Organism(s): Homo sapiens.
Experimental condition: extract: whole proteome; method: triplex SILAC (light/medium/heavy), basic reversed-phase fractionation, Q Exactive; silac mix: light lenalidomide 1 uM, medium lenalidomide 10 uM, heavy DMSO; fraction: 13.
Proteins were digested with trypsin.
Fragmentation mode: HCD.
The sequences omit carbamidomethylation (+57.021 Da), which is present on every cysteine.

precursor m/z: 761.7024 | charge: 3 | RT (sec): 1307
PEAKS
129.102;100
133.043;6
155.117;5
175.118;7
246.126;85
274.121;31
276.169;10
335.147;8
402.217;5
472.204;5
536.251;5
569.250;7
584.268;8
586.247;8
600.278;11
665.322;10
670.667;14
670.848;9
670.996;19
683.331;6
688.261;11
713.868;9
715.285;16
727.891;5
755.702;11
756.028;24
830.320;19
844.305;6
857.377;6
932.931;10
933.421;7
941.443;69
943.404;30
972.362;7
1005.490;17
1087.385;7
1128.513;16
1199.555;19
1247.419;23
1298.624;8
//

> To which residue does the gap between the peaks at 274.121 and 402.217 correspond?
For a gap of 128.096, the match is lysine (K), with residue mass 128.095.

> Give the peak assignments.
y(1) +R 175.12 | y(2) +C 335.15 | y(3) +H 472.20 | y(4) +N 586.25 | y(5) +E 715.29 | y(6) +D 830.32 | y(7) +L 943.40 | y(8)(2+) +K 536.25 | y(9) +G 1128.51 | y(10) +A 1199.56 | y(10)(2+) 600.28 | y(11) +V 1298.62 | y(12)(2+) +K 713.87 | y(16)(2+) 941.44 | y(17)(2+) +K 1005.49 | b(2) +CI 274.12 | b(3) +K 402.22 | b(7) 857.38 | b(12)(2+) 670.85 | y(16)-NH3(2+) 932.93 | a(1) 133.04 | a(2) 246.13 | parent-H2O(3+) 755.70 | parent-NH3(3+) 756.03 | internal-PNEDK 584.27 | internal-PNEDKV 683.33

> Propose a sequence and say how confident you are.
CIKPNEDKVAGKLDENHCR
Assignment confidence: confident

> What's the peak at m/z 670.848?
The signal at m/z 670.848 corresponds to b(12)(2+), namely the first 12 residues (CIKPNEDKVAGK), charge 2+.